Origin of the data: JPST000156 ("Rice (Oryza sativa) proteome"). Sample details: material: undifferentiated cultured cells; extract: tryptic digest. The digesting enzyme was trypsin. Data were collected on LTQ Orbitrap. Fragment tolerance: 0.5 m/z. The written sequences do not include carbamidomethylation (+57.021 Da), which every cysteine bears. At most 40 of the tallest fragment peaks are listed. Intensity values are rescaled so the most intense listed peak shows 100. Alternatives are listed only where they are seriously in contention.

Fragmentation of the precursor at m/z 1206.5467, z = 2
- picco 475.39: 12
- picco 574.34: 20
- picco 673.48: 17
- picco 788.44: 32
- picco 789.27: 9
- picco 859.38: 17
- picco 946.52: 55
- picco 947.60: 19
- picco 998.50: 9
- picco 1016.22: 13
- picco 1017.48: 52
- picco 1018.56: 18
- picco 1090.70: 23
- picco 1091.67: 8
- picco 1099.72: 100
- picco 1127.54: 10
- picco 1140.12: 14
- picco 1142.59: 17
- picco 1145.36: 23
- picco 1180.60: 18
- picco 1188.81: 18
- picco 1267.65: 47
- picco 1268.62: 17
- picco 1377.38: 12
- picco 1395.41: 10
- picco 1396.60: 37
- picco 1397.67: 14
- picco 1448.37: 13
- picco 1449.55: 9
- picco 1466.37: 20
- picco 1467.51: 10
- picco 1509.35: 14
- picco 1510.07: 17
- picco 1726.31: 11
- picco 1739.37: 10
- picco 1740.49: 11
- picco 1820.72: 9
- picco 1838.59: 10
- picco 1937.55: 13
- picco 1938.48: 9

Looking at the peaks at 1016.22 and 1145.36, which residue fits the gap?
A gap of 129.14 fits glutamate (E), residue mass 129.04.

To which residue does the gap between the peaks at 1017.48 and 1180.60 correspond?
The spacing comes out at 163.12. That corresponds to tyrosine (Y), residue mass 163.06.

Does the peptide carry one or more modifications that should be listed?
No modification to report.

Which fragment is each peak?
475.39 y4 | 574.34 y5 | 673.48 y6 | 788.44 y7 | 859.38 y8 | 946.52 y9 | 1017.48 y10 | 1180.60 y11 | 1267.65 y12 | 1396.60 y13 | 1099.72 y20^2 | 1016.22 b9 | 1145.36 b10 | 1395.41 b12 | 1466.37 b13 | 1838.59 b17 | 1090.70 y20-18^2 | 998.50 b9-18 | 1127.54 b10-18 | 1377.38 b12-18 | 1820.72 b17-18 | 789.27 y7 13C | 947.60 y9 13C | 1018.56 y10 13C | 1268.62 y12 13C | 1397.67 y13 13C | 1467.51 b13 13C

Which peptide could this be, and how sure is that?
LTPDEMSELESYASADVVQGDR
Estimated confidence: almost certain
Close rivals: none

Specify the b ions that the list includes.
b9, b10, b12, b13 and b17.

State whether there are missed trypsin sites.
The peptide contains none.